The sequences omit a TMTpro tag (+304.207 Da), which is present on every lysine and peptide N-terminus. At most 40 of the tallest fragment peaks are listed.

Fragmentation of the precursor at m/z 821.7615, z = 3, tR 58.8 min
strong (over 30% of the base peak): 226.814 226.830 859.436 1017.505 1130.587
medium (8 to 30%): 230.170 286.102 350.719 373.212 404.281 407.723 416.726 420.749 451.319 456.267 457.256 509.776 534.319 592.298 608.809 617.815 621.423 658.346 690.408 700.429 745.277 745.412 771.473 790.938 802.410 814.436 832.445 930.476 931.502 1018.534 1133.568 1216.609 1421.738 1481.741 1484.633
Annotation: y8 (802.410); y9 (859.436); y10 (930.476); y11 (1017.505); y12 (1130.587); b1 (404.281); b5 (745.412); b6 (832.445); b7 (931.502); b8 (1018.534); b9 (1133.568); b6-H2O (814.436); b10-H2O (1216.609)
Best hit: VNP[Oxidation]GGSVSDTVISAGGGQSLQGR
Est. probability: 40%

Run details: enzyme=trypsin. The measurements were made on Orbitrap Fusion Lumos.